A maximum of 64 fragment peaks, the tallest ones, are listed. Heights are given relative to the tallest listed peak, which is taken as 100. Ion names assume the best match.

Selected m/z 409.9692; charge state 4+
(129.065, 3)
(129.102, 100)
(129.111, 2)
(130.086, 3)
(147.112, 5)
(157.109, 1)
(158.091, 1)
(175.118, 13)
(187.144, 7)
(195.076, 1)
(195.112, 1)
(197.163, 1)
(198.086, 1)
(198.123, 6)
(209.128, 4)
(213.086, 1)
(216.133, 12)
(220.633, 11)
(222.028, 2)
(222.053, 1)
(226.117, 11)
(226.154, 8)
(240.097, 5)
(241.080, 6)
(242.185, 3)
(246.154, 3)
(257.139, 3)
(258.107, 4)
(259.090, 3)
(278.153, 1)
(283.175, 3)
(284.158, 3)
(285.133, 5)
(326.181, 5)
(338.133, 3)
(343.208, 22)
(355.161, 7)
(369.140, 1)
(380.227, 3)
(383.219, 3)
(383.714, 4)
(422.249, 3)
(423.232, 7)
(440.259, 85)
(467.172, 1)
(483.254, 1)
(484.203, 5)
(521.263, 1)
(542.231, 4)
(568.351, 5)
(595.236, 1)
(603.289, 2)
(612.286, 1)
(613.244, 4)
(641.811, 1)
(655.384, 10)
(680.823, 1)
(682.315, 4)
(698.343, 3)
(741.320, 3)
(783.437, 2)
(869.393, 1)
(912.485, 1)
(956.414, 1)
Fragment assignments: 440.259 y(4)+ | 343.208 y(3)+ | 175.118 y(1)+ | 216.133 internal SK | 220.633 y(4)++ | 226.117 internal PQ | 655.384 y(6)+ | 226.154 internal KP | 355.161 internal PQE | 423.232 y(4)-NH3+ | 241.080 internal EE-H2O | 198.123 internal PQ-CO | 484.203 internal PQEE | 568.351 y(5)+ | 240.097 internal QE-H2O | 326.181 y(3)-NH3+ | 258.107 internal QE | 383.714 y(7)-NH3++ | 613.244 internal PQEEE | 383.219 y(7)-H2O++ | 242.185 b(2)+ | 698.343 y(12)++ | 422.249 y(4)-H2O+ | 246.154 y(2)+ | 259.090 internal EE | 783.437 y(7)+ | 129.111 immonium R | 521.263 y(9)++ | 157.109 y(1)-H2O+ | 912.485 y(8)+ | 483.254 internal KPQE | 158.091 y(1)-NH3+ | 195.112 internal PP
ID: LKPQEEEQSKPPAR (prob. 0.99)
Elemental formula: C70H117N21O24 | Calculated mass: 1635.8580 Da | Share of listed intensity explained: 60% | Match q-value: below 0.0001 | Source protein: DNA ligase 1 (Lig1, P37913) | Species: Mus musculus | Order not fixed by the main ion series: L1-K2, P3-E5

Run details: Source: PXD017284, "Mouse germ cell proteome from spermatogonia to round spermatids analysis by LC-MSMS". organism=Mus musculus. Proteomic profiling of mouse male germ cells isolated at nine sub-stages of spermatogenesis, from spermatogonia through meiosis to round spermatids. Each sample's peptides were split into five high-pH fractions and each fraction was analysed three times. Cleavage enzyme: trypsin. Fragmentation by HCD; spectra measured on Q Exactive HF.